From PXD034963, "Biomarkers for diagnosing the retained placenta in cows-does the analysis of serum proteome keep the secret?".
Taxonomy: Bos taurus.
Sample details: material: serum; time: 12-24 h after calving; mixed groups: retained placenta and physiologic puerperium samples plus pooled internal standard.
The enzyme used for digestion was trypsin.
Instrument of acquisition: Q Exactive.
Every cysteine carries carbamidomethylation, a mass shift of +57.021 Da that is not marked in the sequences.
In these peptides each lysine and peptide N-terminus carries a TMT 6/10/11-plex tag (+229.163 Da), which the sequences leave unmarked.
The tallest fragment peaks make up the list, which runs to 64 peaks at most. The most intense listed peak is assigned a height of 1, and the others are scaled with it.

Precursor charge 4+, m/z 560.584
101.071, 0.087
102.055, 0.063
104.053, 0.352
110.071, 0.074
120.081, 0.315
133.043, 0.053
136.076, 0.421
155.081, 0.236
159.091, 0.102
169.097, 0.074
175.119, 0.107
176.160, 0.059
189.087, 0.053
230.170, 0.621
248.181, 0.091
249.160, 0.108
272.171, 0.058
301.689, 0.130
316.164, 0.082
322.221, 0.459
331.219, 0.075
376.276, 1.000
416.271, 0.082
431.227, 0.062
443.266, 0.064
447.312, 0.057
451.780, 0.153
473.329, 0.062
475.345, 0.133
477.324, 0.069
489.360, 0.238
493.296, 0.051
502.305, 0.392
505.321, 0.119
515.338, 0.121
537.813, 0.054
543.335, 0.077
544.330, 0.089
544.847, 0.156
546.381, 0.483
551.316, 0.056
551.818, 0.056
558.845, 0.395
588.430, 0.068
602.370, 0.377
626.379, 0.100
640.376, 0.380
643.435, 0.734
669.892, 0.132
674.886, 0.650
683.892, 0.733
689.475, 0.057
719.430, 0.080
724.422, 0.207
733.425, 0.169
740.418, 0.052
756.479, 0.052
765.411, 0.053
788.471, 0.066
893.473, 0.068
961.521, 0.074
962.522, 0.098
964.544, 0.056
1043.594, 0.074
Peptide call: WKETLYSVMPGLK [secure]
Mods: only the fixed ones | Calculated monoisotopic mass: 2238.3055 Da | Intensity explained: 67% | Cleavages seen: 10 of 12 | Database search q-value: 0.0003 | Taxon: Bos taurus
Peak annotations:
376.276 y1
489.360 y2
546.381 y3
643.435 y4
322.221 y4²⁺
451.780 b3²⁺
502.305 b4²⁺
558.845 b5²⁺
640.376 b6²⁺
683.892 b7²⁺
733.425 b8²⁺
756.479 b2-NH3
443.266 b3-NH3²⁺
493.296 b4-H2O²⁺
674.886 b7-H2O²⁺
724.422 b8-H2O²⁺
155.081 PG internal
102.055 imm. E
104.053 imm. M
136.076 imm. Y
159.091 imm. W
230.170 tag ion